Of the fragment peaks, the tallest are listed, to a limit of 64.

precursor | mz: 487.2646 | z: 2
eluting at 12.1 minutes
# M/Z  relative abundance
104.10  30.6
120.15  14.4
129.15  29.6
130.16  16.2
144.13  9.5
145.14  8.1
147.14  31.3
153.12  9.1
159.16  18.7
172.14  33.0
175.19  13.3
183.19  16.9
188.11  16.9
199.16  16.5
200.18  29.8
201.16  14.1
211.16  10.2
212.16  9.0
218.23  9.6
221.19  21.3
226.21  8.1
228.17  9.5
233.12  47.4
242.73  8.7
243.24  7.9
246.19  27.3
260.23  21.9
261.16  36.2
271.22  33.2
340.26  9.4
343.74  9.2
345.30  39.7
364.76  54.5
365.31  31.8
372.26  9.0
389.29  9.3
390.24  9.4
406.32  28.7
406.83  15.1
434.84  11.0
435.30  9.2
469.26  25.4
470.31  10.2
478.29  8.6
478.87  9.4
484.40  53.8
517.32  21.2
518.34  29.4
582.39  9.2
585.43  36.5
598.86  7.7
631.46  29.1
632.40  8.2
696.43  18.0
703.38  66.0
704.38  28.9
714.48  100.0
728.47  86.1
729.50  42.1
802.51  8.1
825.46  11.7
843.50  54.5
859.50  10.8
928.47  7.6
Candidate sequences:
  SGTPIEEIK - near certain, 99%
Chemical formula: C42H72N10O16
Precursor error: +1.9 ppm
Bonds covered: 7 of 8
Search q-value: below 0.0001
Species: Nitrosopumilus maritimus
Residues whose order the peaks leave open: S1-G2
Fragment annotation: y1-H2O+ 129.15 | b2+ 145.14 | y1+ 147.14 | a3+ 218.23 | b3-H2O+ 228.17 | y2-NH3+ 243.24 | b3+ 246.19 | y2+ 260.23 | y6++ 364.76 | y3-NH3+ 372.26 | y3+ 389.29 | precursor-H2O++ 478.29 | y4+ 518.34 | b6+ 585.43 | y5+ 631.46 | y5+ M+1 632.40 | b7-H2O+ 696.43 | b7+ 714.48 | y6+ 728.47 | y6+ M+1 729.50

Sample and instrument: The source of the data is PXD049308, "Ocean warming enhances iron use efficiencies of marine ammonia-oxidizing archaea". Source organism: Nitrosopumilus maritimus SCM1. Sample conditions: strain: SCM1; material: whole cells; medium: trace metal clean medium with 1 mM ammonia. Digest: trypsin. Measurements were performed with Orbitrap Fusion as the instrument. Fragment m/z values are accurate only to about 0.5.